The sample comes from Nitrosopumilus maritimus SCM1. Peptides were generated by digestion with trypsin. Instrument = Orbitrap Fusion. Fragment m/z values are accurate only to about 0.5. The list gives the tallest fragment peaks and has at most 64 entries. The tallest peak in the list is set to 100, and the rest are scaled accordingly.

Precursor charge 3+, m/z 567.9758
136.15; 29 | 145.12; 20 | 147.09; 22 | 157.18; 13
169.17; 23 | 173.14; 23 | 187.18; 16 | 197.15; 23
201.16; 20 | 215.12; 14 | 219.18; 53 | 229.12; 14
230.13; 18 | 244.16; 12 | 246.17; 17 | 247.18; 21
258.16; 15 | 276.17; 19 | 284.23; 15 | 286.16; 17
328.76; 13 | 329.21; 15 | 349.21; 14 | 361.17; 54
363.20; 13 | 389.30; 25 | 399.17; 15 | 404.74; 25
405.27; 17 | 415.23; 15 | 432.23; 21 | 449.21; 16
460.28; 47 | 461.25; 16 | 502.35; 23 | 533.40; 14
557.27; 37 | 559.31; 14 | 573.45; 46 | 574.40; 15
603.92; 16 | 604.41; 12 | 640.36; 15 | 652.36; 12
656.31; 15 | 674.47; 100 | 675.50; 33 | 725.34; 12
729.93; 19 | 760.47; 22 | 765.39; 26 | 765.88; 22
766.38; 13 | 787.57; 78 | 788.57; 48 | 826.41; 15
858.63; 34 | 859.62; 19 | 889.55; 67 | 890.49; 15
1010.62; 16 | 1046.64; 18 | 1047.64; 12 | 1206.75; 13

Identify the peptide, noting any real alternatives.
MNDVPVSTALTAIIEK, high

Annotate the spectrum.
674.47 -> y6; 787.57 -> y7; 361.17 -> b3; 788.57 -> y7 isotope; 460.28 -> b4; 573.45 -> y5; 557.27 -> b5; 858.63 -> y8; 675.50 -> y6 isotope; 389.30 -> y3; 502.35 -> y4; 147.09 -> y1; 432.23 -> a4; 859.62 -> y8 isotope; 276.17 -> y2; 1046.64 -> y10; 246.17 -> b2; 461.25 -> b4 isotope; 574.40 -> y5 isotope; 826.41 -> b8-18; 258.16 -> y2-18; 656.31 -> b6; 229.12 -> b2-17; 725.34 -> b7-18; 1047.64 -> y10 isotope

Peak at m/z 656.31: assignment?
Identity of m/z 656.31: b6 - the first 6 residues (MNDVPV), charge 1+.

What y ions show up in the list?
y1, y2, y3, y4, y5, y6, y7, y8 and y10.

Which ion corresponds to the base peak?
m/z 674.47 is labelled y6, which refers to the last 6 residues (TAIIEK), charge 1+.